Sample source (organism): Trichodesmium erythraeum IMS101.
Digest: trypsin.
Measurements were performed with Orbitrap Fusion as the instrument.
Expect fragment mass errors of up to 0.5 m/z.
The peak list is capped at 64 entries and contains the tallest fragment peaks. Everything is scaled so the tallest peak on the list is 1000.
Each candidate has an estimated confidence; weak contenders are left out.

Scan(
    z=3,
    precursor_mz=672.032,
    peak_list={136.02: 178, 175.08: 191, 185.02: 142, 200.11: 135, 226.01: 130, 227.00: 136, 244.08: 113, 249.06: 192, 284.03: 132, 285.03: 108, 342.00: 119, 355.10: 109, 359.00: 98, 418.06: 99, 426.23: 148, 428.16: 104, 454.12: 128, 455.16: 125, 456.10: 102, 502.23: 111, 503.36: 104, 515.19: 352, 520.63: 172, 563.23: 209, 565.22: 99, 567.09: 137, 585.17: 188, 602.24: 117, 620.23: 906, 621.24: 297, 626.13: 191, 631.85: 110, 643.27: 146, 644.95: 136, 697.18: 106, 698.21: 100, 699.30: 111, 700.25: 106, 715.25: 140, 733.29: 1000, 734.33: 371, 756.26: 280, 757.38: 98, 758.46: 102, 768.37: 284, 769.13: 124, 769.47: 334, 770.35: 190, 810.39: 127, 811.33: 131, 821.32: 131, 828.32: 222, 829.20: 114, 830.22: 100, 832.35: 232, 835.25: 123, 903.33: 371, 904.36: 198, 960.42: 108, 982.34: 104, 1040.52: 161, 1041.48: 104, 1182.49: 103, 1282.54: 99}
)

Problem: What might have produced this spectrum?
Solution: DKQLETLPEGAVIGTSSLR, probability 0.99

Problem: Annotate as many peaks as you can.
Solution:
mz,ion
175.08,y1
226.01,b2-H2O
227.00,b2-NH3
244.08,b2
355.10,b3-NH3
563.23,y5
602.24,y6-H2O
620.23,y6
621.24,y6 isotope
715.25,b6
733.29,y7
734.33,y7 isotope
810.39,b7-H2O
811.33,b7-NH3 or b16-H2O++
828.32,b7
829.20,b7 isotope
832.35,y8
903.33,y9
904.36,y9 isotope
960.42,y10
1182.49,b11

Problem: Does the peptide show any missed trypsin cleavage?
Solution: After K2; 1 in total.

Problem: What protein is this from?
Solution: Porphobilinogen deaminase (hemC, Q10VY0), residues 120 to 138.

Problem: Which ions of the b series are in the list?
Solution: b2, b6, b7 and b11.

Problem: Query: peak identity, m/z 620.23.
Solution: Peak at m/z 620.23, assigned y6: the last 6 residues (GTSSLR), charge 1+.